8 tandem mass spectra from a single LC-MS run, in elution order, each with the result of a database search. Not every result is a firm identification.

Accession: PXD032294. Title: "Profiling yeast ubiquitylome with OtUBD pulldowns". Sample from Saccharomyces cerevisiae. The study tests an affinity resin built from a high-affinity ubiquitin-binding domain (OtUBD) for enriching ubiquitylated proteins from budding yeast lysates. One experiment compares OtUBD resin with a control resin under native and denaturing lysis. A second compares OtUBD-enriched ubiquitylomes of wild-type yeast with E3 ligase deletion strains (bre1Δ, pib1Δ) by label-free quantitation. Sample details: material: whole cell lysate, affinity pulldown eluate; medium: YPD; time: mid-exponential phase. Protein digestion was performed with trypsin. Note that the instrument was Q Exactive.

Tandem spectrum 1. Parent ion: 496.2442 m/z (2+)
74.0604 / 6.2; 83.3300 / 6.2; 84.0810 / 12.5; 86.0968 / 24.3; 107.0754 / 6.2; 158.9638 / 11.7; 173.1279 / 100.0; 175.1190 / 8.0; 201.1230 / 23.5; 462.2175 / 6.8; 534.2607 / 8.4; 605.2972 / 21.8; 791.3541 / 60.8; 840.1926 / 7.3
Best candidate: SIGEASTGNR (prob. 90%)
Explained intensity: 83%
Bond coverage: 4 of 9
Organism: Saccharomyces cerevisiae
Annotation: y1 at 175.1190, y5 at 534.2607, y6 at 605.2972, y8 at 791.3541, b2 at 201.1230, a2 at 173.1279, imm. T at 74.0604, imm. L/I at 86.0968

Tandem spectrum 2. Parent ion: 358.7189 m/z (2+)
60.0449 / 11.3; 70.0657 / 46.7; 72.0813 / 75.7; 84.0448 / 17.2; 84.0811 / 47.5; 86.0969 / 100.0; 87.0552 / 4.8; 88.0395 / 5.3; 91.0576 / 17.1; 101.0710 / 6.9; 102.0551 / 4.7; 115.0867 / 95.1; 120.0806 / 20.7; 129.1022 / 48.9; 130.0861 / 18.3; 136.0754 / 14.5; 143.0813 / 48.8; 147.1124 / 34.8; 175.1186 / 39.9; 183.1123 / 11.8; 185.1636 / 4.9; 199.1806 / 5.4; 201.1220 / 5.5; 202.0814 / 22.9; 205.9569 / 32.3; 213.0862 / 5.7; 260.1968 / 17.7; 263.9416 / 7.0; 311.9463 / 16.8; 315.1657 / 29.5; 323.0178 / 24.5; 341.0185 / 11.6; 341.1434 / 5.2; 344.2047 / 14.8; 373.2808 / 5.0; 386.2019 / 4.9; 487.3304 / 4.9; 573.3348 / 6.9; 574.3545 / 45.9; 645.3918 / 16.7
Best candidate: AASNLIK (prob. 99%)
Explained intensity: 58%
Bond coverage: 5 of 6
Organism: Saccharomyces cerevisiae
Annotation: y1 at 147.1124, y2 at 260.1968, y3 at 373.2808, y5 at 574.3545, y6 at 645.3918, b2 at 143.0813, y1-18 at 129.1022, y1-17 at 130.0861, a2 at 115.0867, int(SN) at 202.0814, int(SNL) at 315.1657, int(ASNL) at 386.2019, imm. S at 60.0449, imm. K-17 at 84.0811, imm. L/I at 86.0969, imm. N at 87.0552

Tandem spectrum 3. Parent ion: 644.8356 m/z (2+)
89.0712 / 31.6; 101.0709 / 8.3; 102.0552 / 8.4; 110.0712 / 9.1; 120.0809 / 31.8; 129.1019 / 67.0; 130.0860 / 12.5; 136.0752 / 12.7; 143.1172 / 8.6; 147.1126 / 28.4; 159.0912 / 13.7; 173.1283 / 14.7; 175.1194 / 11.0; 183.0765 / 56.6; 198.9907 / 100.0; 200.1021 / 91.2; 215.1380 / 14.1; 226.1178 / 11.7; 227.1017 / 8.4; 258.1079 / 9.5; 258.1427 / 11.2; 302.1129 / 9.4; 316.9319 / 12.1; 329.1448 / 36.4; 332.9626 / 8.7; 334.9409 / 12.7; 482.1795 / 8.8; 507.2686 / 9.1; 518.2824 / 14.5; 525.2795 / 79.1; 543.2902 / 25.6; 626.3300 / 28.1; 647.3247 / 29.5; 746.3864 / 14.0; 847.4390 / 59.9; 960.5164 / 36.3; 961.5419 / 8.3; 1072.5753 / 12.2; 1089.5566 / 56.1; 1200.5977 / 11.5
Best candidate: AQELTVEEIEK (prob. 99%)
Explained intensity: 55%
Bond coverage: 7 of 10
Organism: Saccharomyces cerevisiae
Annotation: y1 at 147.1126, y4 at 518.2824, y5 at 647.3247, y6 at 746.3864, y7 at 847.4390, y8 at 960.5164, y9 at 1089.5566, b2 at 200.1021, b3 at 329.1448, y1-18 at 129.1019, y1-17 at 130.0860, y2-18 at 258.1427, y10-17 at 1200.5977, b2-17 at 183.0765, int(LT) at 215.1380, int(QE) at 258.1079, imm. Q at 101.0709, imm. E at 102.0552

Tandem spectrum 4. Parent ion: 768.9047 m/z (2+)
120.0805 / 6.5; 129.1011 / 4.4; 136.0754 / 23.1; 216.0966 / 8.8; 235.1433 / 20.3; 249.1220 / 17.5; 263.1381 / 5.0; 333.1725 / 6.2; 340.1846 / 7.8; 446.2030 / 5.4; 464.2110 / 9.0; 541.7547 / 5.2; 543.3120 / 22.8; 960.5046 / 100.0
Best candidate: FTSQIPTATSSQLR (prob. 60%)
Annotation: y9 at 960.5046, b2 at 249.1220, b4 at 464.2110, b4-18 at 446.2030, int(SQ) at 216.0966, imm. F at 120.0805

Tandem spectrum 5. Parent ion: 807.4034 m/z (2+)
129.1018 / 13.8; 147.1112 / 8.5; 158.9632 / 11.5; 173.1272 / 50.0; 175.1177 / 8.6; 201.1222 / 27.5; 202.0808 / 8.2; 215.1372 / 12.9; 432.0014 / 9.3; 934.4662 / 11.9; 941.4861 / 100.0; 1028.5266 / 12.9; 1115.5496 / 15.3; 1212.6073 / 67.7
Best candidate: SLSNPSSPWQQQVR (prob. 90%)
Explained intensity: 81%
Bond coverage: 6 of 13
Organism: Saccharomyces cerevisiae
Annotation: y1 at 175.1177, y7 at 941.4861, y8 at 1028.5266, y9 at 1115.5496, y10 at 1212.6073, b2 at 201.1222, a2 at 173.1272, int(SN) at 202.0808

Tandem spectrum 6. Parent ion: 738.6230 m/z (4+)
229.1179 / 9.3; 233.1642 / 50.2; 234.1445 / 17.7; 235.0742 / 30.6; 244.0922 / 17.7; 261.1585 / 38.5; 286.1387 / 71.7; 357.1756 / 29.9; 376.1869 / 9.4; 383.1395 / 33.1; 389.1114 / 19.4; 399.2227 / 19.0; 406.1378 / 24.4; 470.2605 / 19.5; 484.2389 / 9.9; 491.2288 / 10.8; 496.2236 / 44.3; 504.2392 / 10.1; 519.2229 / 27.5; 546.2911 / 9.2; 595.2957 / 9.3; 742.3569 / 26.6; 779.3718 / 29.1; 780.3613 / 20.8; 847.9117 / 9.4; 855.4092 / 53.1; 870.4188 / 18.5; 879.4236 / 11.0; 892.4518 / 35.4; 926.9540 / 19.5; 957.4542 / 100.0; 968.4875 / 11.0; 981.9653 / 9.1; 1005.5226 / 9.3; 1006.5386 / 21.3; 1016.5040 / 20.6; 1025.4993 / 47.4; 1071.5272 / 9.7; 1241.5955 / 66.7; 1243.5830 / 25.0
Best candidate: GDLLFIDQPTGTGFSVEQNKDEGKIDK (prob. 60%)
Annotation: y19(2+) at 1025.4993, b3 at 286.1387, b4 at 399.2227, b5 at 546.2911, y18-17(2+) at 968.4875, y19-18(2+) at 1016.5040, b12-17 at 1241.5955, int(IDQ) at 357.1756, int(FID) at 376.1869

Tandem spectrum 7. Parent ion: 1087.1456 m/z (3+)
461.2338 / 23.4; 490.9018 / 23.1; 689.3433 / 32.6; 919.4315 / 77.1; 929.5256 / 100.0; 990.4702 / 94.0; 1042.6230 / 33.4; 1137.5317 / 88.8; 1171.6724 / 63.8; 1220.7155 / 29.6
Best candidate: EVSNSTVDADNGASDFEAGQQFATELDQGEK (prob. 60%)
Annotation: y4 at 461.2338, y6 at 689.3433, y8 at 919.4315, y9 at 990.4702, y10 at 1137.5317

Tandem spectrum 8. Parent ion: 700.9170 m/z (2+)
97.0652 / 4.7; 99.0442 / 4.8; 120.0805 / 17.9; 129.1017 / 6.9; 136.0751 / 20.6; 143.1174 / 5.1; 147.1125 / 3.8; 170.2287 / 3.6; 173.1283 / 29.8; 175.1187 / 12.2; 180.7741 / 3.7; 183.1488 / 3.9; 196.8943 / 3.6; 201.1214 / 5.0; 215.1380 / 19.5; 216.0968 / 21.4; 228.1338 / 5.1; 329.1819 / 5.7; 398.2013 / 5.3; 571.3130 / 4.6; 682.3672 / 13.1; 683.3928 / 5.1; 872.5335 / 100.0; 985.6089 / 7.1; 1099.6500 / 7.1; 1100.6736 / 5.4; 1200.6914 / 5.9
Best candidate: SLTNLPLNLLFR (prob. 90%)
Explained intensity: 71%
Bond coverage: 5 of 11
Organism: Saccharomyces cerevisiae
Annotation: y1 at 175.1187, y7 at 872.5335, y8 at 985.6089, y9 at 1099.6500, y10 at 1200.6914, b2 at 201.1214, b4-18 at 398.2013, a2 at 173.1283, int(LT) at 215.1380, int(TN) at 216.0968, int(NL) at 228.1338, imm. F at 120.0805